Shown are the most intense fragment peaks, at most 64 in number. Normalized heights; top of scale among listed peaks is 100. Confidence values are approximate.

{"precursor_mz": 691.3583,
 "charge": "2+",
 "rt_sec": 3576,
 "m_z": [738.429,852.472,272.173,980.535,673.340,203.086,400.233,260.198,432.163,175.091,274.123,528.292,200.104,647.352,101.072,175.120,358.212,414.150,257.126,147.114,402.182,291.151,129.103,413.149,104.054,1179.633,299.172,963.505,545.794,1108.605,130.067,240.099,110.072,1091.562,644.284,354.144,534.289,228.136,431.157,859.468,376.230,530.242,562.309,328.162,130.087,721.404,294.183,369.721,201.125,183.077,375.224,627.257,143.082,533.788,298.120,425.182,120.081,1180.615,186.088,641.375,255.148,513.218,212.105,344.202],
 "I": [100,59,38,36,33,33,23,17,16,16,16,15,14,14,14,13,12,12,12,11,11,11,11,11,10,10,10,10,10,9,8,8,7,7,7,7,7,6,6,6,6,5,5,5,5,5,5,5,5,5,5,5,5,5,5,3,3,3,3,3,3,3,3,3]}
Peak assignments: 738.429 y6 | 852.472 y7 | 272.173 y2 | 980.535 y8 | 203.086 b2 | 400.233 y3 | 175.091 a2 | 274.123 b3 | 528.292 y4 | 200.104 AQ internal | 101.072 imm Q | 175.120 y1 | 257.126 QQ internal | 402.182 b4 | 104.054 imm M | 1179.633 y10 | 963.505 y8-NH3 | 1108.605 y9 | 1091.562 y9-NH3 | 644.284 b6 | 530.242 b5 | 328.162 AQQ internal | 721.404 y6-NH3 | 369.721 y6²⁺ | 627.257 b6-NH3 | 143.082 AA internal | 641.375 y5 | 255.148 y2-NH3 | 513.218 b5-NH3 | 212.105 NP internal
Candidate: MAAQQNPLQQPR
Match confidence: 99%
Other possibilities: -
PTMs: none
Theoretical neutral mass: 1380.6932 Da
Mass error: +6.4 ppm
Explained intensity: 64%
Cleavages seen: 10 of 11
Protein match: Insulin-like growth factor 2 mRNA-binding protein 3 (IGF2BP3, O00425)
Species: Homo sapiens
Observed mass: 1380.702 Da
Residues the ladder does not order: M1-A2

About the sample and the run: Sampled organism(s): Homo sapiens. Experimental condition: method: Q Exactive, LC-MS/MS. The method of fragmentation was HCD.